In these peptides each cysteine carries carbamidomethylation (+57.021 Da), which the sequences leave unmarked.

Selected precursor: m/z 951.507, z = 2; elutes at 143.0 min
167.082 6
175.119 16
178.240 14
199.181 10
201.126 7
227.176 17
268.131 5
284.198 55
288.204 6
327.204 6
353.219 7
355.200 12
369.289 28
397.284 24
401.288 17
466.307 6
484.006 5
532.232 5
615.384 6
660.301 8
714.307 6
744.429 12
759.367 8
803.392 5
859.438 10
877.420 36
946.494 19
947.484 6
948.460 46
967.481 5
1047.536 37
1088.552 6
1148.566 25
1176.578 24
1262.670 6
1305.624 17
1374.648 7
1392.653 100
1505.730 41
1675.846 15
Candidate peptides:
* ILGLISEETSDEVDIIR (99%)
PTMs: none
Chemical formula: C82H140N20O31
Cleavages seen: 13 of 16
From protein: Guanyl-specific ribonuclease pgl-1 (pgl-1, Q9TZQ3)
Protein positions: 174-190
Protein's organism: Caenorhabditis elegans
Measured neutral mass: 1900.999 Da
Assignments:
1392.65  y12
284.20  b3
1505.73  y13
1047.54  y9
369.29  a4
1176.58  y10
397.28  b4
946.49  y8
401.29  y3
227.18  b2
1305.62  y11
175.12  y1
1675.85  y15
744.43  y6
199.18  a2
201.13  int(IS)
1374.65  y12-H2O
288.20  y2
615.38  y5

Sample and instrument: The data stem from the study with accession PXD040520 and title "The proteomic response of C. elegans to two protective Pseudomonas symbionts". The sample was sourced from Caenorhabditis elegans. Sample details: material: whole body; genotype: wild type; treatment: Pseudomonas lurida MYb11; time: 12 h post L4 (young adult); medium: peptone-free medium plates. The protein sample was treated with trypsin for digestion. Precursors were fragmented using HCD; instrument: Orbitrap Fusion Lumos.